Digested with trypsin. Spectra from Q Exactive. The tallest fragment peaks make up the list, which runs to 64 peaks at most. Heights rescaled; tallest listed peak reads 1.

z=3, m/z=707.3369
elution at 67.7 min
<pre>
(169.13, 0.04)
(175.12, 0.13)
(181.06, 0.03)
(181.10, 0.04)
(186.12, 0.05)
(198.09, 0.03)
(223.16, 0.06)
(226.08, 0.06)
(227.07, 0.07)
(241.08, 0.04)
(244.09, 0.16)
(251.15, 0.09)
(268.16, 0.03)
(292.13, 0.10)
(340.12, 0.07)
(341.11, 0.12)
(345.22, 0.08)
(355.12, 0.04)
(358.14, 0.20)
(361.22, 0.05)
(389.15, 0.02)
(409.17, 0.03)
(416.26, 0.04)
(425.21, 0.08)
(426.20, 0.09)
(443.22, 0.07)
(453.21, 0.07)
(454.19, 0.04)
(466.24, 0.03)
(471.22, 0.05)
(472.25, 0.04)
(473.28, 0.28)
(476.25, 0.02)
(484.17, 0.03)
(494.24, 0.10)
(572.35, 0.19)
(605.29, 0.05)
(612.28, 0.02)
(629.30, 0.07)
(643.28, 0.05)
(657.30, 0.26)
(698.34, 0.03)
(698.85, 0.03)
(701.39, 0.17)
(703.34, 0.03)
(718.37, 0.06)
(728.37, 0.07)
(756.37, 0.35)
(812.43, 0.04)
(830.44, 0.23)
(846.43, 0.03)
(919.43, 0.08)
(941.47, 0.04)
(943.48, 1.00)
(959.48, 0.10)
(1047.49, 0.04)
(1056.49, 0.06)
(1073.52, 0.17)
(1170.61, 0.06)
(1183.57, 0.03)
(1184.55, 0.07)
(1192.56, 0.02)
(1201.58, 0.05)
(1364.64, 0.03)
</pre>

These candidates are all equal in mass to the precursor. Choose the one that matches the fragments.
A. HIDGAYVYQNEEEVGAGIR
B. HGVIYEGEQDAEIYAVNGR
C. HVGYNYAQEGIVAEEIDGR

Final answer: A, HIDGAYVYQNEEEVGAGIR. How many b and y ions match? 17 for A, 3 for B and 1 for C.

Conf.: very strong, 99%
Fragment ions: y1+ (175.12), y3+ (345.22), y4+ (416.26), y5+ (473.28), y6+ (572.35), y7+ (701.39), y8+ (830.44), y9+ (959.48), y10+ (1073.52), y11+ (1201.58), y12+ (1364.64), b2+ (251.15), b5+ (494.24), b6+ (657.30), b7+ (756.37), b8+ (919.43), b9+ (1047.49), y8-H2O+ (812.43), y9-H2O+ (941.47), y10-NH3+ (1056.49), y11-H2O+ (1183.57), y11-NH3+ (1184.55), a2+ (223.16), a5+ (466.24), a6+ (629.30), a7+ (728.37), NE-H2O internal (226.08), NE internal (244.09), YQ internal (292.13)